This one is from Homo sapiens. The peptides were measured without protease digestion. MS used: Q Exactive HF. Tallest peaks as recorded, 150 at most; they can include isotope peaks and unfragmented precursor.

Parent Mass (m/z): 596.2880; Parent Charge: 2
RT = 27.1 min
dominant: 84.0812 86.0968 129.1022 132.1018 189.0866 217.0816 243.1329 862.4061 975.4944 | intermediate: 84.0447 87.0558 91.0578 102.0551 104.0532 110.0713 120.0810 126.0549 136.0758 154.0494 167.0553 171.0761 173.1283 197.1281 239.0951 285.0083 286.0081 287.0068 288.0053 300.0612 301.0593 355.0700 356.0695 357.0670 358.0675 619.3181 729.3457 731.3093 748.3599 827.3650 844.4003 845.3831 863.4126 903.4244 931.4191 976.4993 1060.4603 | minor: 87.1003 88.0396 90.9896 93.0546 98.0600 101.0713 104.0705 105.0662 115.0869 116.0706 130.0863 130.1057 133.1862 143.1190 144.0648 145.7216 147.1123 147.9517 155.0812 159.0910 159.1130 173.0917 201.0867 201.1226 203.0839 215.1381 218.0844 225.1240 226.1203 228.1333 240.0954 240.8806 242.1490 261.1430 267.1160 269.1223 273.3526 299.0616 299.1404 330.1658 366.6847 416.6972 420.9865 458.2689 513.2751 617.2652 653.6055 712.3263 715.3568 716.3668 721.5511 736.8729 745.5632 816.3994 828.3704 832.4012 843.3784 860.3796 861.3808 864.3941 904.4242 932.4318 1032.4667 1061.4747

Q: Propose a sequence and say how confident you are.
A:
- SELNERMAEL, confident, 99%

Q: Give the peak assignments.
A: imm(E-H2O) (84.04), imm(L/I) (86.10), imm(N) (87.06), imm(L/I) M+1 (87.10), imm(E) (102.06), imm(M) (104.05), y1 (132.10), int(AE-CO) (173.09), a2 (189.09), int(AE) (201.09), int(MA) (203.08), b2 (217.08), b2 M+1 (218.08), int(LN) (228.13), y2-H2O (243.13), y2 (261.14), b3 (330.17), int(LNER) (513.28), y5 (619.32), b6-NH3 (712.33), b6 (729.35), y6 (748.36), b7-NH3 (843.38), y7-H2O (844.40), y7-NH3 (845.38), b7 (860.38), b7 M+1 (861.38), y7 (862.41), y7 M+1 (863.41), a8 (903.42), a8 M+1 (904.42), b8 (931.42), y8 (975.49), y8 M+1 (976.50), a9 (1032.47), b9 (1060.46)